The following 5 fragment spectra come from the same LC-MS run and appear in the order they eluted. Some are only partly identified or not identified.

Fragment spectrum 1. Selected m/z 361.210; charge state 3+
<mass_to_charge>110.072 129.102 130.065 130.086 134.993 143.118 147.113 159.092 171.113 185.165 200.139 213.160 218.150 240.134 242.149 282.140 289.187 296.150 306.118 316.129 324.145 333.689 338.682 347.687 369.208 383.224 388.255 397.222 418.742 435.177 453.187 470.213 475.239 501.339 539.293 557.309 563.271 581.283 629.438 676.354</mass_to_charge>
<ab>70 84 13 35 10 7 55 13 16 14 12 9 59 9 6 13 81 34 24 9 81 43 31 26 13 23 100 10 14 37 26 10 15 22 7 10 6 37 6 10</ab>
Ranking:
- HWEKIVAAK, firm
Fragment ions:
m/z 147.113: y1
m/z 218.150: y2
m/z 289.187: y3
m/z 388.255: y4
m/z 501.339: y5
m/z 629.438: y6
m/z 324.145: b2
m/z 453.187: b3
m/z 581.283: b4
m/z 347.687: b5^2
m/z 397.222: b6^2
m/z 129.102: y1-H2O
m/z 130.086: y1-NH3
m/z 200.139: y2-H2O
m/z 435.177: b3-H2O
m/z 563.271: b4-H2O
m/z 282.140: b4-H2O^2
m/z 676.354: b5-H2O
m/z 338.682: b5-H2O^2
m/z 296.150: a2
m/z 143.118: internal VA-CO
m/z 171.113: internal VA
m/z 185.165: internal IV-CO
m/z 213.160: internal IV
m/z 242.149: internal VAA
m/z 316.129: internal WE
m/z 557.309: internal WEKI
m/z 110.072: Imm-H
m/z 159.092: Imm-W

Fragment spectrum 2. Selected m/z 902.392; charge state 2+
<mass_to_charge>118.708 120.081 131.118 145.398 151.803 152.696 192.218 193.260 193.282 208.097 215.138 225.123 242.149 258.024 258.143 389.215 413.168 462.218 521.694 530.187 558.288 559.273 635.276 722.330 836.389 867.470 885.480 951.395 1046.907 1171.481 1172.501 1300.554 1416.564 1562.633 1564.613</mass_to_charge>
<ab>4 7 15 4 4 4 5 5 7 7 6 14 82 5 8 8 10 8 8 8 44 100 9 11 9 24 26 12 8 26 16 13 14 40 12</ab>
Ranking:
- IQFDEGYDNYPGQ(deam)EK, firm
Fragment ions:
m/z 462.218: y4
m/z 559.273: y5
m/z 722.330: y6
m/z 836.389: y7
m/z 951.395: y8
m/z 1171.481: y10
m/z 1300.554: y11
m/z 1562.633: y13
m/z 242.149: b2
m/z 389.215: b3
m/z 258.143: y2-H2O
m/z 225.123: b2-NH3
m/z 413.168: internal PGQ(deam)E
m/z 120.081: Imm-F

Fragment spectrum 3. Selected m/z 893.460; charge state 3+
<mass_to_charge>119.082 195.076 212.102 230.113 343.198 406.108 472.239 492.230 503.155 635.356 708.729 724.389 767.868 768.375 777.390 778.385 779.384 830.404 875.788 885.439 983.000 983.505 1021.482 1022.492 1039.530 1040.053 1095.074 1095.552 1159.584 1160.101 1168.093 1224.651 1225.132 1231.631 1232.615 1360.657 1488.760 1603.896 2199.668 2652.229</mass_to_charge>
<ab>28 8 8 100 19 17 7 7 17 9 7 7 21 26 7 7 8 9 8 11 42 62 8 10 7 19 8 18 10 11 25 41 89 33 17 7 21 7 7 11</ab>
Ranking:
- TQLEQLPEHIKEPIWETLSEEK picked at isotope +1, good
Fragment ions:
m/z 492.230: y4
m/z 1021.482: y8
m/z 1231.631: y10
m/z 1360.657: y11
m/z 1488.760: y12
m/z 983.000: y16^2
m/z 1168.093: y19^2
m/z 230.113: b2
m/z 343.198: b3
m/z 472.239: b4
m/z 1159.584: y19-NH3^2
m/z 212.102: b2-H2O
m/z 983.505: y16^2 13C
m/z 1022.492: y8 13C

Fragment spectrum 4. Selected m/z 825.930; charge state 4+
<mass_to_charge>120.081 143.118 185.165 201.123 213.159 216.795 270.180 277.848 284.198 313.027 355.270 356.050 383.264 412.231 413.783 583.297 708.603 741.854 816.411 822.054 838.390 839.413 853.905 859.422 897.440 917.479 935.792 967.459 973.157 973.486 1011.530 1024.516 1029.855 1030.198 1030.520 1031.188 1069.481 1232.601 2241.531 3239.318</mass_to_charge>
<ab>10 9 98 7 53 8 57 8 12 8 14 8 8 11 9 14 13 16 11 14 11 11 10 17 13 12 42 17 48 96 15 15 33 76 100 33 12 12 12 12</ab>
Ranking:
- LVGILDILDEENRLPQPSDQHFTSAVHQK picked at isotope +1, tentative
- LVGILDILDEENRLPQPSDQ(deam)HFTSAVHQK, tentative
The extra dalton could be deamidation or an isotope peak.
Fragment ions (first sequence):
m/z 412.231: y3
m/z 917.479: y8
m/z 853.905: y15^2
m/z 859.422: y22^3
m/z 973.157: y25^3
m/z 1029.855: y27^3
m/z 213.159: b2
m/z 270.180: b3
m/z 383.264: b4
m/z 583.297: y10-NH3^2
m/z 185.165: a2
m/z 355.270: a4
m/z 284.198: internal GIL
m/z 120.081: Imm-F
m/z 973.486: y25^3 13C
m/z 1030.198: y27^3 13C

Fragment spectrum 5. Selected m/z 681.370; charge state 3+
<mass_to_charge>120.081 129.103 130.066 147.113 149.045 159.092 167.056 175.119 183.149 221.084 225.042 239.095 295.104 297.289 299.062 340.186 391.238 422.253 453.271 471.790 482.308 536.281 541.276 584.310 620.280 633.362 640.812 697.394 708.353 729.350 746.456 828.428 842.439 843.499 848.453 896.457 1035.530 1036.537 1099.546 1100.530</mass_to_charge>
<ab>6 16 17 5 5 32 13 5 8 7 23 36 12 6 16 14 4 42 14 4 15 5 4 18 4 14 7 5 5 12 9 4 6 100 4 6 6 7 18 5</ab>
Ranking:
- EQIKLDEGWVPLEIMIK picked at isotope +1, tentative
- EQ(deam)IKLDEGWVPLEIMIK, tentative
The extra dalton could be deamidation or an isotope peak.
Fragment ions (first sequence):
m/z 147.113: y1
m/z 391.238: y3
m/z 633.362: y5
m/z 746.456: y6
m/z 843.499: y7
m/z 422.253: y7^2
m/z 471.790: y8^2
m/z 1099.546: b9
m/z 129.103: y1-H2O
m/z 541.276: b9-H2O^2
m/z 340.186: internal PLE
m/z 453.271: internal PLEI
m/z 584.310: internal PLEIM
m/z 697.394: internal PLEIMI
m/z 159.092: Imm-W

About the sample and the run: Organism(s): Homo sapiens. Proteolytic enzyme: trypsin. Which fragmentation method? HCD.